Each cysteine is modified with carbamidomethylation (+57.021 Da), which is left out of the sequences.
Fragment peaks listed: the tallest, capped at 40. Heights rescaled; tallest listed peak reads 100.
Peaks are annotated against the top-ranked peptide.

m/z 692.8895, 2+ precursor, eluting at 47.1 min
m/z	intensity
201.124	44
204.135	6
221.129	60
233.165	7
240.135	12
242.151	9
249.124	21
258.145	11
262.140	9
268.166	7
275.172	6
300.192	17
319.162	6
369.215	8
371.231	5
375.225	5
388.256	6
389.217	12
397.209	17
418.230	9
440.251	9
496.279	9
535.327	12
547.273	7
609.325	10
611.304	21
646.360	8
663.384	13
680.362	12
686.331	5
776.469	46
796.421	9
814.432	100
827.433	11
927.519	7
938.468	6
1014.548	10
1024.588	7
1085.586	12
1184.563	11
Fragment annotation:
ion	m/z
y2	204.135
y3	319.162
y4	418.230
y5	547.273
y8	814.432
y9	927.519
y10	1014.548
y11	1085.586
b2	201.124
b3	300.192
b4	371.231
y8-H2O	796.421
b5-H2O	440.251
int VAS-H2O	240.135
int VAS	258.145
int IPG	268.166
int ASIP	369.215
int PGLE	397.209
int PGLEV	496.279
int PGLEVD	611.304
ID: SLVASIPGLEVDGK 0.99
Modifications: none; Monoisotopic mass: 1383.7609 Da; Mass error: +2.5 ppm; Intensity explained: 54%; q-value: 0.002; Cleavage: one end was not made by the enzyme; Order not fixed by the main ion series: S1-L2, P7-L9, G13-K14

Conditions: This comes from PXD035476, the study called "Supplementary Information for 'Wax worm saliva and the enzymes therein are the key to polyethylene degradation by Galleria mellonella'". The sample comes from Galleria mellonella. Sample conditions: material: saliva; time: larva; medium: beeswax. Proteins were digested with trypsin. The mass spectrometer used for acquisition was Q Exactive HF.